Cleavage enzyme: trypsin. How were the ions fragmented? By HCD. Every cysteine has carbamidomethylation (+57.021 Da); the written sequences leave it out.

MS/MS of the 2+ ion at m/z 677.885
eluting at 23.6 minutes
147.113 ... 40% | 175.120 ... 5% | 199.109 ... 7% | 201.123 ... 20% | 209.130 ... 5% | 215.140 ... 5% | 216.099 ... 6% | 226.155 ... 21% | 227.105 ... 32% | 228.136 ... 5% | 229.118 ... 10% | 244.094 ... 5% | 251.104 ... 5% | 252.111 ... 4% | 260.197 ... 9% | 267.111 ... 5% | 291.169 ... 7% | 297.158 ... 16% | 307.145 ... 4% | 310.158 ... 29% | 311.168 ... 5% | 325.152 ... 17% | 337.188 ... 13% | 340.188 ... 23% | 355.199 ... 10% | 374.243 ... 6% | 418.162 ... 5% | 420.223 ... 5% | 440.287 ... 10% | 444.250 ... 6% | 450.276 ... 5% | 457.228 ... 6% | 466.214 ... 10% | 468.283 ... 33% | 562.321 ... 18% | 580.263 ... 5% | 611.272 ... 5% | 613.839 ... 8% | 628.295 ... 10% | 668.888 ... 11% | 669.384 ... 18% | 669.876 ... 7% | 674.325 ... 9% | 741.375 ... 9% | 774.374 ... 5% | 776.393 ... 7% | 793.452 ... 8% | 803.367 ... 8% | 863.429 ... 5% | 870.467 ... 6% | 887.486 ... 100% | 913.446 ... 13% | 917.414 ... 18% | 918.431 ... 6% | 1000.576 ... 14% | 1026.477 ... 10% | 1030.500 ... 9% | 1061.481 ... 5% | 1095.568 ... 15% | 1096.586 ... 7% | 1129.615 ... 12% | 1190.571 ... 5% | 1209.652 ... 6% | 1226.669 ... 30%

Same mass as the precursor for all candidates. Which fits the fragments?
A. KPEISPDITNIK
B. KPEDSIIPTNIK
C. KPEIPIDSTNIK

Answer C: KPEIPIDSTNIK. b and y ions matched in the spectrum: 13 for A, 10 for B and 15 for C.

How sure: firm, 99%
Annotation: 147.113 is y1; 199.109 is internal-PE-CO; 201.123 is internal-ID-CO; 209.130 is b2-NH3; 216.099 is internal-TN; 226.155 is b2; 227.105 is internal-PE; 228.136 is internal-NI; 229.118 is internal-ID; 260.197 is y2; 337.188 is b3-H2O; 340.188 is internal-PEI; 355.199 is b3; 374.243 is y3; 440.287 is a4; 444.250 is y8 2+; 450.276 is b4-H2O; 468.283 is b4; 562.321 is y5; 613.839 is y11 2+; 628.295 is internal-PIDSTN; 668.888 is prec-H2O 2+; 793.452 is b7; 870.467 is y8-NH3; 887.486 is y8; 1000.576 is y9; 1095.568 is b10; 1129.615 is y10; 1209.652 is y11-NH3; 1226.669 is y11